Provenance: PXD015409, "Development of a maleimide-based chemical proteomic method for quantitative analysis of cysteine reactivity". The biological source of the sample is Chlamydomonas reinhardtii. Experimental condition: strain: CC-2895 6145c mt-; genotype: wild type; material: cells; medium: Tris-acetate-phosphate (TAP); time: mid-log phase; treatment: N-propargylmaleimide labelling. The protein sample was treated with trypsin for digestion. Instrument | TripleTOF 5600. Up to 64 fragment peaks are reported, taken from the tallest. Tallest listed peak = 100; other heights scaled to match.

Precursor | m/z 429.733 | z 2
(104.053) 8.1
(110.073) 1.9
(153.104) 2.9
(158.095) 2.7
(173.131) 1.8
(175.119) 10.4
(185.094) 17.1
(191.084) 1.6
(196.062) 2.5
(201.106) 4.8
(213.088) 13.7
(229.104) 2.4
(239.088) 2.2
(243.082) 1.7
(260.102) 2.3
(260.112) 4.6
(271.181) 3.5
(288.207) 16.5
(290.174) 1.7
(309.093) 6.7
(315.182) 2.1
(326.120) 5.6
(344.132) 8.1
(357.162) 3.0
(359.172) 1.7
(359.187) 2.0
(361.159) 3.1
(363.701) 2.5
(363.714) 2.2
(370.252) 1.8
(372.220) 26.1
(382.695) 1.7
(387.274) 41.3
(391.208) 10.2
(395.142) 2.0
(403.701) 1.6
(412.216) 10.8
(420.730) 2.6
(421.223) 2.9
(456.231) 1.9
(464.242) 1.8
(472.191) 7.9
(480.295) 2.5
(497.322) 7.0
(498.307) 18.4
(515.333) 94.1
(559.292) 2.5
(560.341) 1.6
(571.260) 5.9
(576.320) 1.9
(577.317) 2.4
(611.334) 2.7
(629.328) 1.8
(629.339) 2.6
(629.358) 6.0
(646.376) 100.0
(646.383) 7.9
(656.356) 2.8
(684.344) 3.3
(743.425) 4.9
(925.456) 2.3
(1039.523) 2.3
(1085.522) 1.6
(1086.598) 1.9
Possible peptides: {"DPMQVLR": "99%"}
Modifications: none
Elemental formula: C36H63N11O11S
Explained intensity: 80%
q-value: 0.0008
Measured neutral mass: 857.451 Da
Assigned peaks:
  104.05 imm. M
  158.10 y1-NH3
  175.12 y1
  185.09 a2
  201.11 internal-PM-CO
  213.09 b2
  229.10 internal-PM
  271.18 y2-NH3
  288.21 y2
  315.18 y5-NH3²⁺
  326.12 b3-H2O
  344.13 b3
  357.16 internal-PMQ
  363.70 y6-NH3²⁺
  370.25 y3-NH3
  372.22 y6²⁺
  387.27 y3
  420.73 precursor-H2O²⁺
  421.22 precursor-NH3²⁺
  456.23 internal-PMQV
  472.19 b4
  497.32 y4-H2O
  498.31 y4-NH3
  515.33 y4
  571.26 b5
  629.34 y5-NH3
  646.38 y5
  684.34 b6
  743.43 y6